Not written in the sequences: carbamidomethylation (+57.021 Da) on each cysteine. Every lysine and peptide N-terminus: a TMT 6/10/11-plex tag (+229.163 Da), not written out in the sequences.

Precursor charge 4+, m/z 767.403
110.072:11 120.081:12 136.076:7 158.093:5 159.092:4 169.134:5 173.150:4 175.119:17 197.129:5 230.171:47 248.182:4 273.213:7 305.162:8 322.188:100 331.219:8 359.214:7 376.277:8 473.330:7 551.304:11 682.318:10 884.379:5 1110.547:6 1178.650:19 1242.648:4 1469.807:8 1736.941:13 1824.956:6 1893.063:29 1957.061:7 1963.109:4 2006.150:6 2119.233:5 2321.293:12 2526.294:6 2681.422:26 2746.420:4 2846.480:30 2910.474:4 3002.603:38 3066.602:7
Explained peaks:
* 175.119 = y1 +R
* 322.188 = y2 +F
* 682.318 = y6
* 884.379 = y8 +SD
* 1110.547 = y10 +II
* 1824.956 = y14
* 359.214 = b1 +E
* 1242.648 = b6
* 1957.061 = b10
* 158.093 = y1-NH3
* 305.162 = y2-NH3
* 1178.650 = b6-CH4SO
* 1893.063 = b10-CH4SO
* 2006.150 = b11-CH4SO
* 2119.233 = b12-CH4SO
* 2321.293 = b14-CH4SO
* 2681.422 = b18-CH4SO
* 331.219 = a1
* 3066.602 = precursor
* 120.081 = F immonium
* 136.076 = Y immonium
* 230.171 = intact tag
Top candidate: EM[Oxidation]YKTDLEKDIISDTSGDFR
How sure: 90%
Not ruled out: none
PTMs: oxidation on M2
Calculated mass: 3065.5836 Da
Share of listed intensity explained: 67%
Bonds covered: 7 of 19
Residues whose order the peaks leave open: M2-D6, L7-D10, S13-D14, T15-D18

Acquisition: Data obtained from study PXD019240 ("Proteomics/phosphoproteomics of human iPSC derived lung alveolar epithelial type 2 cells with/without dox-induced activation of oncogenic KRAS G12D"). This sample is of Homo sapiens origin. Conditions of this sample: strain: iPSC line with NKX2-1 GFP and SFTPC tdTomato reporters; material: iPSC-derived alveolar epithelial type 2 cells; genotype: doxycycline-inducible KRAS G12D in AAVS1; extract: whole proteome; tmt mix: doxycycline vs vehicle. Proteins were digested with trypsin. The instrument was Q Exactive HF-X. Fragment peaks have been charge-reduced to 1+ wherever their charge could be determined.